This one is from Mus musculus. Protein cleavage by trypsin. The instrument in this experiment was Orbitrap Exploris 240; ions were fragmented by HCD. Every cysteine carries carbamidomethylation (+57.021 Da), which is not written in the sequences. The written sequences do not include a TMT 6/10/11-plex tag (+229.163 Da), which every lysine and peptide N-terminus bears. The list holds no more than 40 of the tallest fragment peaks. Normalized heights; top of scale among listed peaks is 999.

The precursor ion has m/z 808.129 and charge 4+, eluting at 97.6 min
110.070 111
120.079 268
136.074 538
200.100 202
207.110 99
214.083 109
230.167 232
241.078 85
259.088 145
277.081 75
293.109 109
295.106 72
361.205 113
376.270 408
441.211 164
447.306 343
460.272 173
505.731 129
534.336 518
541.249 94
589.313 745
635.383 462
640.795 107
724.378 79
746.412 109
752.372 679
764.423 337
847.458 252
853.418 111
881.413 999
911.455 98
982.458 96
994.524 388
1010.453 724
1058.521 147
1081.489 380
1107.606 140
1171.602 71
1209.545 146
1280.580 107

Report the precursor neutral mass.
Neutral mass: 3228.487 Da; formula: (m/z − 1.00728) × 4.

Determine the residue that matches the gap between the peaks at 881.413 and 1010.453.
Gap: 129.040 | Match: glutamate (E) | Residue mass: 129.043

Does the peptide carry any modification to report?
Yes, it bears oxidation on M19.

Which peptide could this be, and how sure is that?
MVEYEEAQAYADDNSLLFM[+15.9949]ETSAK [very high]

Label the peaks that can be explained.
120.079	F immonium
136.074	Y immonium
200.100	internal-AQ
230.167	tag ion
241.078	internal-EE-H2O
259.088	internal-EE
277.081	internal-M[+15.9949]E
293.109	internal-EY
295.106	internal-FM[+15.9949]
361.205	b1
376.270	y1
447.306	y2
460.272	b2
534.336	y3
589.313	b3
635.383	y4
724.378	a4
746.412	y5-H2O
752.372	b4
764.423	y5
847.458	y6-CH4SO
853.418	a5
881.413	b5
911.455	y6
982.458	a6
994.524	y7-CH4SO
1010.453	b6
1058.521	y7
1081.489	b7
1107.606	y8-CH4SO
1171.602	y8
1209.545	b8
1280.580	b9

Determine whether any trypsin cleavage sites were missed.
No missed sites.

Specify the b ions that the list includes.
b1, b2, b3, b4, b5, b6, b7, b8 and b9.

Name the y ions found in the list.
y1, y2, y3, y4, y5, y6, y7 and y8.

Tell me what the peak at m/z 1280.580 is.
The peak at m/z 1280.580 is b9: the first 9 residues (MVEYEEAQA), charge 1+.